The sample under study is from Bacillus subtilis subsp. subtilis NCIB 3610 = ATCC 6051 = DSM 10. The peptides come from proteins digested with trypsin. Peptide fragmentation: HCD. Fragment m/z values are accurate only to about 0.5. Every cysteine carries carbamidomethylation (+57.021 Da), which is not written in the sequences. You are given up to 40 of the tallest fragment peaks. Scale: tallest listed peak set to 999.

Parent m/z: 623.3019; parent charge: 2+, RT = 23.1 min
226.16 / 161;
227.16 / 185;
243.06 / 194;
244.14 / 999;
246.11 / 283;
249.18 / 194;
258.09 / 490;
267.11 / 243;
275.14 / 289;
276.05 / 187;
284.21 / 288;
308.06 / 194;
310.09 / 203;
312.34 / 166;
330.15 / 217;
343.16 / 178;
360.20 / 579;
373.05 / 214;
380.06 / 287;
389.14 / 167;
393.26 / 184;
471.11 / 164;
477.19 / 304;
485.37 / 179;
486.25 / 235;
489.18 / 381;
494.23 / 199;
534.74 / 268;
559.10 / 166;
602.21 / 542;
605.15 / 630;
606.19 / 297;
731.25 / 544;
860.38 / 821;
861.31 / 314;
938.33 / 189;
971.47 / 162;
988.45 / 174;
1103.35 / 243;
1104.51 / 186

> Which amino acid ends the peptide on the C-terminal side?
Lysine (K).

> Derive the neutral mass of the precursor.
The value is 1244.589 Da, the product of (m/z − 1.00728) and 2.

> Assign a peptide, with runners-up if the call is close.
AADQEELENVK
Probability correct: 0.99

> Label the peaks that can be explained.
860.38 is y7 | 360.20 is y3 | 731.25 is y6 | 602.21 is y5 | 258.09 is b3 | 489.18 is y4 | 861.31 is y7 13C | 246.11 is y2 | 1103.35 is y9 | 1104.51 is y9 13C | 343.16 is y3-NH3 | 988.45 is y8 | 471.11 is y4-H2O | 971.47 is y8-NH3

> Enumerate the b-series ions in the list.
b3.

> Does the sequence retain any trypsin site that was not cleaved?
It has none.

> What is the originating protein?
Motility protein B (motB, P28612), residues 100 to 110.